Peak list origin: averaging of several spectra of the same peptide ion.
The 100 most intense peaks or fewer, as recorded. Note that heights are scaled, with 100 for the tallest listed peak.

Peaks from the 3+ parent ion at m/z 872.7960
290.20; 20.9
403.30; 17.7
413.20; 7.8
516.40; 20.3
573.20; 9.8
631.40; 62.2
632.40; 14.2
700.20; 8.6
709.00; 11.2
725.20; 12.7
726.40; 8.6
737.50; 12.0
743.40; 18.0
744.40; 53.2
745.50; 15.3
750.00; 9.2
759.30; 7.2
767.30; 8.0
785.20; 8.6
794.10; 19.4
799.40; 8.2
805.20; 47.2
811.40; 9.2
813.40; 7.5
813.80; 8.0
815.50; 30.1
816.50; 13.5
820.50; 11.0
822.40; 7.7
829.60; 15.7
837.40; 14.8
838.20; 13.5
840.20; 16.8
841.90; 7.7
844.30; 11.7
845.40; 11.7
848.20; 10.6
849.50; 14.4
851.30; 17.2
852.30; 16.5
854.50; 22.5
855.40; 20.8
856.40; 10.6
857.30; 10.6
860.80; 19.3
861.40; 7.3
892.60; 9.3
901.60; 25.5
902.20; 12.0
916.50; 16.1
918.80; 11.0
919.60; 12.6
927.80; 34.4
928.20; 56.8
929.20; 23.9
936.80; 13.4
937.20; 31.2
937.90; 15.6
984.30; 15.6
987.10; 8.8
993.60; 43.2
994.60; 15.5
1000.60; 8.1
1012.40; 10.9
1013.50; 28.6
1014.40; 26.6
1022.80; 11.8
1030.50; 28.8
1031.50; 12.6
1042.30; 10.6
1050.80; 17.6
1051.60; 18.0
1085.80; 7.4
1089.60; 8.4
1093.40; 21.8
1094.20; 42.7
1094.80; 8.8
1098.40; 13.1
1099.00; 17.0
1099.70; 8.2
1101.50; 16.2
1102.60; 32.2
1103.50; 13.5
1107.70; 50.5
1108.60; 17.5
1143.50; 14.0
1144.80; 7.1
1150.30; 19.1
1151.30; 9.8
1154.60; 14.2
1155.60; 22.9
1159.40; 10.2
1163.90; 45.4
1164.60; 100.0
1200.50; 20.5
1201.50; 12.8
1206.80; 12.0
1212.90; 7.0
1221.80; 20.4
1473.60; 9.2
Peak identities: y2 +DR = 290.20; y3 +L = 403.30; y4 +L = 516.40; y5 +D = 631.40; y6 +L = 744.40; y7 +A = 815.50; y8 +T = 916.50; y9 +N = 1030.50; y10 +L = 1143.50; y12(2+) +C[+57.0215]I = 709.00; y14(2+) +QV = 822.40; y18(2+) = 1022.80; y19(2+) +C[+57.0215] = 1102.60; y20(2+) +L = 1159.40; b4 = 413.20; b5 +C[+57.0215] = 573.20; b7 +GI = 743.40; b10 +ETQ = 1101.50; b11 +V = 1200.50; b13 +C[+57.0215]I = 1473.60; b13(2+) = 737.50; b14(2+) +L = 794.10; b16(2+) +NT = 901.60; b17(2+) +A = 937.20; b18(2+) +L = 993.60; b20(2+) +DL = 1107.70; b21(2+) +L = 1164.60; b22(2+) +D = 1221.80; y14-H2O(2+) = 813.40; b8-H2O = 854.50; b15-H2O(2+) = 841.90; b17-H2O(2+) = 928.20; b22-H2O(2+) = 1212.90; y9-NH3 or y18-H2O(2+) = 1013.50; y5 13C = 632.40; y6 13C = 745.50; y7 13C = 816.50; y9 13C = 1031.50; b11 13C = 1201.50
Leading candidate: SVLLC[+57.0215]GIETQVC[+57.0215]ILNTALDLLDR
Confidence in the match: almost certain
Could also be: none
Chemical formula: C112H194N30O37S2
Monoisotopic mass: 2615.3663 Da
Protein: Isochorismatase domain-containing protein 2 (Isoc2, Q5U3Z3)

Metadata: The sample comes from Rattus norvegicus. Fragmentation mode: CID. The fragment scans are low resolution (about ±0.5 m/z).